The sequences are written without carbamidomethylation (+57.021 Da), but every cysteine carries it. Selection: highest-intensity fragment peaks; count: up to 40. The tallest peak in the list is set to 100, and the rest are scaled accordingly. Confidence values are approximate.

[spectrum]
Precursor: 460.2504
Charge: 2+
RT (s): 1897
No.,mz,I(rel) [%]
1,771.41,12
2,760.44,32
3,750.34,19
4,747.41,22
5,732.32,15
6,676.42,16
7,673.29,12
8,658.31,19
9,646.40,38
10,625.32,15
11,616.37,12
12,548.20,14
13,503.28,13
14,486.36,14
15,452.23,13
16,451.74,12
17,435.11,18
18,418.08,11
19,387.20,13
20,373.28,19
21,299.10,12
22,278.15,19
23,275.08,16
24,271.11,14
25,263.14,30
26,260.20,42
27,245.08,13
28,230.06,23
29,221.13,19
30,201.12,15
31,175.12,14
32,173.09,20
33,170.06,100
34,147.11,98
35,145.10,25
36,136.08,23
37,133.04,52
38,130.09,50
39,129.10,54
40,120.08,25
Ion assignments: 147.11 y1, 503.28 y5, 616.37 y6, 747.41 y7, 173.09 b2, 129.10 y1-H2O, 130.09 y1-NH3, 201.12 y2-NH3, 145.10 a2, 451.74 parent-NH3^2
Sequence: TAMLLGDAK (99%)
Modifications: none
Chemical formula: C39H70N10O13S
Calculated monoisotopic mass: 918.4845 Da
Error: +1.9 ppm
Bonds covered: 4 of 8
Taxon: Mus musculus
Specificity: one end was not made by the enzyme
Order not fixed by the main ion series: T1-A2, L5-A8

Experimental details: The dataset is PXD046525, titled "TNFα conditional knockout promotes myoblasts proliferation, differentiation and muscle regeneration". Organism of origin: Mus musculus. Sample details: material: primary myoblasts; genotype: floxed control (Tnf flox); time: 2 days differentiation; extract: cytoplasmic protein fraction. Cleavage enzyme: trypsin. Tandem mass spectra were obtained on Orbitrap Exploris 480 by means of HCD fragmentation.